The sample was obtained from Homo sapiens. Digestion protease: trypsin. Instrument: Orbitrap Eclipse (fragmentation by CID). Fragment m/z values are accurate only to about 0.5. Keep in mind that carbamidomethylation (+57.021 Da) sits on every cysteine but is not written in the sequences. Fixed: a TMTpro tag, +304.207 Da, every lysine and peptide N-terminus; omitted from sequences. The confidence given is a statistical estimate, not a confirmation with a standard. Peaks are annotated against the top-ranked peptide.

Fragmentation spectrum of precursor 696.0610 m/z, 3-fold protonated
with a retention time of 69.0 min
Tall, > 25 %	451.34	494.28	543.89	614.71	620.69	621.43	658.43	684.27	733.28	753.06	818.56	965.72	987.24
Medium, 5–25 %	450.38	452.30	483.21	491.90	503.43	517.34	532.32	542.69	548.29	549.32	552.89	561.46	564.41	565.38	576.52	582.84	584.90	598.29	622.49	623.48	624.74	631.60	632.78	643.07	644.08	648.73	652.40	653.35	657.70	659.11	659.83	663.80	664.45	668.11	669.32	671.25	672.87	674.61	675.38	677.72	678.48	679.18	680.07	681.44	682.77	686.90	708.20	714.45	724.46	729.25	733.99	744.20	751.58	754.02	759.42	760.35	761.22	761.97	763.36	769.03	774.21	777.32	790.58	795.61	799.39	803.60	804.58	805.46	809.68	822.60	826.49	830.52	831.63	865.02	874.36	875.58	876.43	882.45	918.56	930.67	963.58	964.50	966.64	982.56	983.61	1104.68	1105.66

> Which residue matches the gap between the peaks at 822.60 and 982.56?
Gap 159.96: cysteine (C) with carbamidomethylation, residue mass 160.03.

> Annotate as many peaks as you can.
y1 (451.34); y1+i (452.30); y6(2+) (491.90); b6(2+) (503.43); b2 (517.34); b7-18(2+) (543.89); b7(2+) (552.89); y2 (564.41); y2+i (565.38); y8(2+) (584.90); y3 (621.43); y3+i (622.49); b10(2+) (733.28); b11-18(2+) (753.06); b11(2+) (761.97); b4 (790.58); b12(2+) (818.56); y5 (822.60); b5 (918.56); y6 (982.56); y6+i (983.61); b7 (1104.68); b7+i (1105.66)

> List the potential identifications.
LVCLQSVCNSGLK (confidence 99%)

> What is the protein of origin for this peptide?
Vacuolar protein sorting-associated protein 33A (VPS33A, Q96AX1), residues 409 to 421.

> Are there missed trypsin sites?
No site was missed.

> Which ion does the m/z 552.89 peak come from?
m/z 552.89: b7(2+), the first 7 residues (LVCLQSV), charge 2+.